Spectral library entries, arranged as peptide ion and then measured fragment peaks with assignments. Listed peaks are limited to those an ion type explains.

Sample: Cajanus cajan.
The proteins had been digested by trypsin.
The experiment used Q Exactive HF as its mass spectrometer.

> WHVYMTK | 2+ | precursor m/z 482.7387
130.09	59	y1-NH3
136.08	72	Y immonium
147.11	65	y1
159.09	100	W immonium
209.14	30	internal HV-CO
230.15	18	y2-H2O
235.14	17	internal VY-CO
237.13	33	internal HV
248.16	56	y2
263.14	29	internal VY
296.15	13	a2
324.15	98	b2
379.20	35	y3
389.70	49	y6++
400.20	20	internal HVY
423.21	42	b3
474.23	23	parent-NH3++
531.24	15	internal HVYM
542.26	44	y4
586.28	13	b4
641.33	44	y5
778.39	21	y6
Conf.: secure, 99%

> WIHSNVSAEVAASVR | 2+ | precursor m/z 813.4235
175.12	10	y1
225.10	18	internal HS
251.15	6	internal IH
272.18	16	a2
339.14	6	internal HSN
371.19	6	internal AEVA
419.22	10	b3-H2O
432.26	5	y4
437.23	32	b3
438.21	6	internal HSNV
503.29	8	y5
602.36	13	y6
654.84	28	y13-H2O++
663.84	39	y13++
731.41	9	y7
737.37	4	b6
802.44	13	y8
804.91	9	parent-NH3++
889.47	67	y9
988.54	26	y10
1102.58	48	y11
1171.60	7	y12-H2O
1172.59	4	y12-NH3
1189.62	100	y12
1326.68	32	y13
Conf.: secure, 99%

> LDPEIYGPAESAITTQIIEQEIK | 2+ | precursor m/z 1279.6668
199.11	21	internal PE-CO
227.10	100	internal PE
260.20	10	y2
298.14	10	internal PAE
340.19	59	internal PEI
342.13	24	internal DPE
355.16	4	internal GPAE
427.22	11	a4
455.21	42	b4
503.25	11	internal PEIY
517.30	5	y4
540.31	11	a5
560.27	4	internal PEIYG
568.30	34	b5
646.34	21	y5
731.36	22	b6
759.42	21	y6
788.38	12	b7
872.51	12	y7
1101.61	20	y9
1202.66	35	y10
1315.74	16	y11
1386.78	10	y12
1387.79	12	y12 isotope
1473.82	22	y13
1602.85	11	y14
1770.95	41	y16
1827.97	42	y17
1991.03	25	y18
Conf.: secure, 99%

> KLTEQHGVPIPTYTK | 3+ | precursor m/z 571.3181
130.09	11	y1-NH3
136.08	22	Y immonium
147.11	19	y1
181.10	12	internal PT-H2O
183.15	31	internal PI-CO
199.11	5	internal PT
211.14	13	internal PI
248.16	17	y2
360.69	9	b6-NH3++
369.20	17	b6++
389.20	4	b7-NH3++
397.71	32	b7++
411.22	24	y3
463.22	10	internal PTYT
583.31	4	b5-NH3
591.31	12	y5-H2O
600.34	5	b5
609.32	100	y5
722.41	4	y6
794.41	5	b7
819.46	35	y7
893.48	16	b8
Conf.: secure, 99%

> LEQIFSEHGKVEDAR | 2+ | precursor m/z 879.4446
158.09	2	y1-NH3
175.12	10	y1
214.15	8	internal QI-CO
215.14	9	a2
240.10	2	internal EQ-H2O
242.15	3	internal QI
243.13	21	b2
246.16	100	y2
258.11	7	internal EQ
353.18	7	b3-H2O
361.18	7	y3
371.19	50	b3
456.28	5	a4
484.28	7	b4
490.22	8	y4
564.28	7	y10++
589.29	8	y5
637.81	7	y11++
638.31	7	y11++ isotope
694.35	7	y12++
717.39	6	y6
749.87	11	y13-NH3++
774.41	32	y7
870.44	3	parent-H2O++
911.47	36	y8
984.48	2	b8
1040.51	14	y9
1127.54	39	y10
1169.60	4	b10
1274.61	55	y11
1387.70	13	y12
1512.73	14	b13
Conf.: secure, 99%

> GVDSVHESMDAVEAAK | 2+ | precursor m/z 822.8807
130.09	34	y1-NH3
147.11	38	y1
157.10	21	b2
218.15	33	y2
289.19	21	y3
418.23	22	y4
594.27	100	y11++
595.28	35	b6
724.32	30	b7
921.43	35	y9
1050.48	41	y10
1128.46	74	b11
Conf.: secure, 99%